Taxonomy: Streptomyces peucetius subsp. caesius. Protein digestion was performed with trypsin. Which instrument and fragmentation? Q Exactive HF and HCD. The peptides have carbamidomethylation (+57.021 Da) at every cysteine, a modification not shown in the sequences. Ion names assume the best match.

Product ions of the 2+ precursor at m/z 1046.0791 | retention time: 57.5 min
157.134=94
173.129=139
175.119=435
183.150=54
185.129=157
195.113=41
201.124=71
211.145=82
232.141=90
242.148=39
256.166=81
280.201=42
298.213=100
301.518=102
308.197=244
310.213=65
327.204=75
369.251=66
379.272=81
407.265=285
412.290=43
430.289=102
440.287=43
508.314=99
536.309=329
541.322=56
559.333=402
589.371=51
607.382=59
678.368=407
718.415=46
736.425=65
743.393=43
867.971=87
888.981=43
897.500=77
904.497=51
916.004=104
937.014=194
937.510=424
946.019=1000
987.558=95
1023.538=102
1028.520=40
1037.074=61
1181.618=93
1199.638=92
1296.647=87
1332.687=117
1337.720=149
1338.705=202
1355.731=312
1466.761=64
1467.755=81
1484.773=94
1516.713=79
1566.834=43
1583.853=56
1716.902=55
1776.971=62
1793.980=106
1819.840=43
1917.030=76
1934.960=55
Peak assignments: 175.119 y1 +R, 430.289 y3 +VR, 559.333 y4 +E, 987.558 y8, 1355.731 y12, 678.368 y12(2+), 1484.773 y13 +E, 1583.853 y14 +V, 1793.980 y16 +PL, 897.500 y16(2+), 946.019 y17(2+) +P, 201.124 b2 +SL, 508.314 b5 +PPL, 607.382 b6 +V, 736.425 b7 +E, 1917.030 b18, 541.322 y4-H2O, 1337.720 y12-H2O, 1338.705 y12-NH3, 1466.761 y13-H2O, 1467.755 y13-NH3, 888.981 y16-NH3(2+), 937.014 y17-H2O(2+), 937.510 y17-NH3(2+), 589.371 b6-H2O, 718.415 b7-H2O, 173.129 a2, 1037.074 p-H2O(2+), 183.150 internal-LP-CO, 195.113 internal-PP, 211.145 internal-LP, 308.197 internal-LPP, 310.213 internal-PLV, 407.265 internal-PPLV, 536.309 internal-PPLVE
Ranking: {"SLPPLVEPAAELTVDEVRR": "secure, 99%"}
Molecular formula: C92H155N25O30
Explained intensity: 74%
Cleavages seen: 9 of 18
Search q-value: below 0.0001
From protein: Adenylyltransferase/sulfurtransferase MoeZ (moeZ, A0ABY6IB72)
Position in protein: 2-20
Organism: Streptomyces peucetius
Observed mass: 2090.144 Da
Residues the ladder does not order: S1-L2, P4-L5, P8-E11, L12-D15, V17-R18